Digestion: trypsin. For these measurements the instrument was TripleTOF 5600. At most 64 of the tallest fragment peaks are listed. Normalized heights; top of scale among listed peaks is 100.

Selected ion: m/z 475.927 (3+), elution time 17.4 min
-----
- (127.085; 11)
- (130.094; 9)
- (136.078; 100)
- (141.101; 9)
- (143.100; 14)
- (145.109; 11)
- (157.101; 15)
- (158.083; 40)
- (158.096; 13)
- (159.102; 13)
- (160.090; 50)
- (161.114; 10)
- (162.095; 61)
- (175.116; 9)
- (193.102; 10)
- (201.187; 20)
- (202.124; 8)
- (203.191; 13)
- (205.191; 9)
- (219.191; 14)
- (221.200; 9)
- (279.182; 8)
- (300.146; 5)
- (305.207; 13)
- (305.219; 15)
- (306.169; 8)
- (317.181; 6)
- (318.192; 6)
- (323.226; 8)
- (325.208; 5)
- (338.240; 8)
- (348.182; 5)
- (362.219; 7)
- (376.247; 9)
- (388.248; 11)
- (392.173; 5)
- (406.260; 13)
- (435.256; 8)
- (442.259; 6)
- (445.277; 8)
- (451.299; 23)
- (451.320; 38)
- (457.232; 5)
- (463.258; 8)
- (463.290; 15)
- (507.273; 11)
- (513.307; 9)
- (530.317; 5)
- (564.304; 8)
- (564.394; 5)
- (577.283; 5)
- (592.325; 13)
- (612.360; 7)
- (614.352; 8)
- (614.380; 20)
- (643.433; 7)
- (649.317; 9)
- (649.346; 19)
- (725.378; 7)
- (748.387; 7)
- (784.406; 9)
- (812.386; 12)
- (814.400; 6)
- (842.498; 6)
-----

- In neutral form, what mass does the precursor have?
  The m/z less the proton mass (1.00728), all multiplied by 3, is 1424.759 Da.

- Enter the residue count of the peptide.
  A total of 7 residues.

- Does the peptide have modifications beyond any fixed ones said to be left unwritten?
  Yes, an iTRAQ 8-plex tag on the N-terminus and an iTRAQ 8-plex tag on K7.

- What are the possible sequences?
  [iTRAQ8plex]-TGEGYYK[iTRAQ8plex] (99%)

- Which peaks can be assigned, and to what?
  Y immonium 136.078
b1 406.260
b2-H2O 445.277
y1 451.320
b2 463.290
b3 592.325
y2 614.380
b4 649.346